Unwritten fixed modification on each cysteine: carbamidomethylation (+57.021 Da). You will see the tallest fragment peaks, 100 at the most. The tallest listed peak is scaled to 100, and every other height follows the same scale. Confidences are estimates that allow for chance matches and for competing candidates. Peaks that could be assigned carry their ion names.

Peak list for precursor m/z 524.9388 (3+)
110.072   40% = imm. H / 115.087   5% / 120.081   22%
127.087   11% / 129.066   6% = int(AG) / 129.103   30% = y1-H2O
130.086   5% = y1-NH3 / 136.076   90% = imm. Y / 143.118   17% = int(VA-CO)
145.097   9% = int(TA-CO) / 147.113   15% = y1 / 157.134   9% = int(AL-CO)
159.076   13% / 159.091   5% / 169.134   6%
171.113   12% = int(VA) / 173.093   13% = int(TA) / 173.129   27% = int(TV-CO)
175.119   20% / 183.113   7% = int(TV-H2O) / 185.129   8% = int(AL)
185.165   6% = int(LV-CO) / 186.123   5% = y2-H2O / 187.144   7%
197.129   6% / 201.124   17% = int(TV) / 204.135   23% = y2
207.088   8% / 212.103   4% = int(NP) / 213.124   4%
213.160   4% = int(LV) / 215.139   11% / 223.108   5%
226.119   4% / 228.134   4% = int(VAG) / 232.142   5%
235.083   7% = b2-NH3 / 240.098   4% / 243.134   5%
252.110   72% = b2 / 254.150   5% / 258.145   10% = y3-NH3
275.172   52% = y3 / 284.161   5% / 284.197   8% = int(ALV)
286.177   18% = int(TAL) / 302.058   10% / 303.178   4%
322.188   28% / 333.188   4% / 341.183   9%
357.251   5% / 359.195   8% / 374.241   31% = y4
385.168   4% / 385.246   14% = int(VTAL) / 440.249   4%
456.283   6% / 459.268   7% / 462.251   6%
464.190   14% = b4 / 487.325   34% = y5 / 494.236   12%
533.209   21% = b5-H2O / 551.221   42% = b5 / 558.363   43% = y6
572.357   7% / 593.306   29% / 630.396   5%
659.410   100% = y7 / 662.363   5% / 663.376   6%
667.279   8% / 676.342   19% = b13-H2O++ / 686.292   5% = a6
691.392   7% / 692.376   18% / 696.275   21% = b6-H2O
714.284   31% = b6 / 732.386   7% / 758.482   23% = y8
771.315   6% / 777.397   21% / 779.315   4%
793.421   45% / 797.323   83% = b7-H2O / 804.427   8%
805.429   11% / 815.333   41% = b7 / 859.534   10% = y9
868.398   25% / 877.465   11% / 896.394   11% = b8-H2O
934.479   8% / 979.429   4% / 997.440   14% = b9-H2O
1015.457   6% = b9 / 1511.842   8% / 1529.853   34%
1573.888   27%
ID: HNPDSYTVTALVAGK
Certainty: 99%
PTMs: none; Precursor mass error: +0.1 ppm; Matched intensity: 66%; Organism: Enterobacter cloacae; Precursor neutral mass: 1571.795 Da

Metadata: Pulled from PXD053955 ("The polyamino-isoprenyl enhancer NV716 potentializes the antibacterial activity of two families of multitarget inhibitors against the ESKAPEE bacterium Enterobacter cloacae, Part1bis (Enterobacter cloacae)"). The sample was obtained from Enterobacter cloacae. Experimental condition: strain: ATCC 23355; material: cell lysate; extract: streptavidin enrichment of click-labelled proteins. The protease here was trypsin. Instrument | Q Exactive Plus. The software merged each recognised isotope cluster into one peak at charge 1.